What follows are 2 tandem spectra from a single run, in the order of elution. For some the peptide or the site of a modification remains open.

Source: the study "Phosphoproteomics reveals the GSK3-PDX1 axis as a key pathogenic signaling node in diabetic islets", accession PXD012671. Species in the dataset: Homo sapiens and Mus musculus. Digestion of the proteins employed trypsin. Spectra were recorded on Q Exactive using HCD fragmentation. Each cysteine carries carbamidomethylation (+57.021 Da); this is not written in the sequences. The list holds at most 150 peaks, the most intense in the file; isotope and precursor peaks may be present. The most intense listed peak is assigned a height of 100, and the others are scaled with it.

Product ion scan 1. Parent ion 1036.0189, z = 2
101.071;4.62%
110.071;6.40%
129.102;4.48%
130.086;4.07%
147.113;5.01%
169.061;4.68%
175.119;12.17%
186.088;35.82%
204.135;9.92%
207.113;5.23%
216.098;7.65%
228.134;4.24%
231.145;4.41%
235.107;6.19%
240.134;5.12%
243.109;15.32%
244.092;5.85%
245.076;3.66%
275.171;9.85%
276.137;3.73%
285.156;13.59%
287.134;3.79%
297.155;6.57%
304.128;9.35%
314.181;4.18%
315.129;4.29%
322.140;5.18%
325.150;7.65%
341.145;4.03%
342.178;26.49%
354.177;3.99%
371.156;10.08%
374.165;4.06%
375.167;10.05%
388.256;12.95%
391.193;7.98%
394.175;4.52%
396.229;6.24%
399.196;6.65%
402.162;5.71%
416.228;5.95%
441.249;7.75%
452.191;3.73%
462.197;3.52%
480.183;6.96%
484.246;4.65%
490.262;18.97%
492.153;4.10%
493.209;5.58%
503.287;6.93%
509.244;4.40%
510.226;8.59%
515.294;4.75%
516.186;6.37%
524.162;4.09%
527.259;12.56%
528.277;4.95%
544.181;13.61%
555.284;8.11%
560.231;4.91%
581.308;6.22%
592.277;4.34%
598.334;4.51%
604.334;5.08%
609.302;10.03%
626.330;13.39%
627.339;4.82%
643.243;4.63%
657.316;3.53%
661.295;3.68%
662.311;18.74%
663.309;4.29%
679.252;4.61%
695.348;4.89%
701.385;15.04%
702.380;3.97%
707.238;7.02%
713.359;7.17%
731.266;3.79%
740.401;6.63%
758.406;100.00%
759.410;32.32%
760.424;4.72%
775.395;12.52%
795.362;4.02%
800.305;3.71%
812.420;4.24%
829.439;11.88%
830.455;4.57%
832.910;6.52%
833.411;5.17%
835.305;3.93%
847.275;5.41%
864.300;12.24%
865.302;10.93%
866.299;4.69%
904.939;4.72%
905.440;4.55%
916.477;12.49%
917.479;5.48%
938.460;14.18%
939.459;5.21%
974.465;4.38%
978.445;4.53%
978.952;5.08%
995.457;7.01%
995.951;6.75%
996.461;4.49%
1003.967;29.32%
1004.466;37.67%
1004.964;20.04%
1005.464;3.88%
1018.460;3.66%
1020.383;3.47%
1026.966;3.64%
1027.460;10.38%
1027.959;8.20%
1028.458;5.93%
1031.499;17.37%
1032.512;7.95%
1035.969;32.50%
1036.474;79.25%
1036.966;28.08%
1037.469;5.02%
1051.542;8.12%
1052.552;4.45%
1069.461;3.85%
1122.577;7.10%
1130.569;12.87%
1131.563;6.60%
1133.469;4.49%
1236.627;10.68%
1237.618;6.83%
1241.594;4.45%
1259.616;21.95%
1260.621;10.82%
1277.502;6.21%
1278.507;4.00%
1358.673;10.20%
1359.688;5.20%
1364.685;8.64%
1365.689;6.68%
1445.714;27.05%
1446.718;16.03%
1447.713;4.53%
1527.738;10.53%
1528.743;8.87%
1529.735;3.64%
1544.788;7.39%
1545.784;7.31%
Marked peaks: no assignments
First choice: no reliable match

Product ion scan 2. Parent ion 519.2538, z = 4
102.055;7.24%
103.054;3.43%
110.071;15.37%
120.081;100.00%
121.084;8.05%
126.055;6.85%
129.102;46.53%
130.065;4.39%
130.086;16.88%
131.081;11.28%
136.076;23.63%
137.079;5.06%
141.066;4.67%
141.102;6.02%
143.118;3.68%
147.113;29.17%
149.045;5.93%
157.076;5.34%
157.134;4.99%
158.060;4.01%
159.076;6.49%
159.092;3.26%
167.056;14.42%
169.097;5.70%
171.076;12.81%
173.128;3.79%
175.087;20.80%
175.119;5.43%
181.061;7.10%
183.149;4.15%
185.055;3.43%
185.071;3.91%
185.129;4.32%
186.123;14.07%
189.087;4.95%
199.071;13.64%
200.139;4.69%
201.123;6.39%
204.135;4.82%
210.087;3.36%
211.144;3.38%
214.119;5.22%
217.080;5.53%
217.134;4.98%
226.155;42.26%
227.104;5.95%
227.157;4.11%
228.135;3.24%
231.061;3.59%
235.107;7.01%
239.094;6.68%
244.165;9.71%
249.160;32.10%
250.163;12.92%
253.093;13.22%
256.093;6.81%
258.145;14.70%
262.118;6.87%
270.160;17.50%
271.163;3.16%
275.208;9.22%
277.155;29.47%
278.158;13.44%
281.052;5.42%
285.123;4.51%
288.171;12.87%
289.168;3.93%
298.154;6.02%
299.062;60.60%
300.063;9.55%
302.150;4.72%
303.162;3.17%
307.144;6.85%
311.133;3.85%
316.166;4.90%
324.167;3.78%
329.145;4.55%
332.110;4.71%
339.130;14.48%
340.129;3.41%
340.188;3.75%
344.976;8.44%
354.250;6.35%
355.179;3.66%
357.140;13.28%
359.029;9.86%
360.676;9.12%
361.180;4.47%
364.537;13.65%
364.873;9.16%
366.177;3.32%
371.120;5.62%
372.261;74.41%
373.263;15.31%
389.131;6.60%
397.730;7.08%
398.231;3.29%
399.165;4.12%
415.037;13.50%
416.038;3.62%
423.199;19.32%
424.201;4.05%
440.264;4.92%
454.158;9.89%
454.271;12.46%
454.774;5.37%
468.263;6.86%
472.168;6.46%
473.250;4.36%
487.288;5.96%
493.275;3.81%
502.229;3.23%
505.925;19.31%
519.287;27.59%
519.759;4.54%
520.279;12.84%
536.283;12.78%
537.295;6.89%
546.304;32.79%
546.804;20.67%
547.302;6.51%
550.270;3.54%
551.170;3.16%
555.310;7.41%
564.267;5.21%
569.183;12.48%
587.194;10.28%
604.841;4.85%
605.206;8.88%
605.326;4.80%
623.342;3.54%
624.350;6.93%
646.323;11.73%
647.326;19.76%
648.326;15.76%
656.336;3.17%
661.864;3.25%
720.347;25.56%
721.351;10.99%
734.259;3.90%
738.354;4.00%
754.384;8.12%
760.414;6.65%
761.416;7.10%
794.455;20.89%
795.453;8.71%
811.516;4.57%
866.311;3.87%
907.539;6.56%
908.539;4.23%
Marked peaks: 147.113 y1, 275.208 y2, 372.261 y3, 487.288 y4, 624.350 y5, 794.455 y7, 397.730 y7^2, 907.539 y8, 454.271 y8^2, 555.310 y9^2, 604.841 y10^2, 661.864 y11^2, 217.080 b2, 605.206 b6, 866.311 b8, 129.102 y1-H2O, 130.086 y1-NH3, 354.250 y3-H2O, 546.304 y9-H2O^2, 199.071 b2-H2O, 256.093 b3-H2O, 357.140 b4-H2O, 472.168 b5-H2O, 587.194 b6-H2O, 734.259 b7-H2O, 102.055 a1, 189.087 a2, 332.110 internal TDD, 366.177 internal LHD, 389.131 internal GTDD, 423.199 internal GLHD, 110.071 H immonium, 120.081 F immonium, 159.092 W immonium, 121.084 F immonium iso1, 373.263 y3 iso1, 398.231 y7^2 iso1, 424.201 internal GLHD iso1, 454.774 y8^2 iso1, 546.804 y9-H2O^2 iso1, 547.302 y9-H2O^2 iso2, 795.453 y7 iso1, 908.539 y8 iso1
First choice: ESGTDDFNVW(+15.99)IGLHDPKK
How sure: fairly high
Mods: oxidation on W10; Source protein: Lithostathine-1-alpha (REG1A, P05451)